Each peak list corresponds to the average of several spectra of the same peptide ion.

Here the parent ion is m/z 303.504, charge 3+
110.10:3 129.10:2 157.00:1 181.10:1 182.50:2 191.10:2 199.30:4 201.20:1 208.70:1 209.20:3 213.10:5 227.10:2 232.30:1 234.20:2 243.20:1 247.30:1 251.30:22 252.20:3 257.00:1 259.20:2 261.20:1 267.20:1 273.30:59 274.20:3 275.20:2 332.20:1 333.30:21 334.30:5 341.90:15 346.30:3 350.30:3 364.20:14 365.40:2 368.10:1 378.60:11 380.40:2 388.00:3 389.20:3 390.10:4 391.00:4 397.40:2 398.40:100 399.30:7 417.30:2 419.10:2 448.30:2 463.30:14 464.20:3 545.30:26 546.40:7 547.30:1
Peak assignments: 398.40 = y6++ | 273.30 = y4++ | 545.30 = y4 | 333.30 = y2 | 341.90 = y5++ | 364.20 = b3 | 546.40 = y4 13C | 199.30 = a2 | 346.30 = b3-H2O | 209.20 = b2-H2O | 110.10 = immonium H | 365.40 = b3 13C | 448.30 = y3
Peptide call: LLHPDWK
Reliability: near certain
Other possibilities: nothing close
Formula: C44H65N11O10; Calculated mass: 907.4916 Da; Cleavages seen: 5 of 6; Protein match: Methylenetetrahydrofolate reductase 1 (met9, Q10258); Stretches of unproven order: W6-K7

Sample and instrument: The sample is from Schizosaccharomyces pombe. Fragmentation was done with CID. The fragment scans are low resolution (about ±0.5 m/z).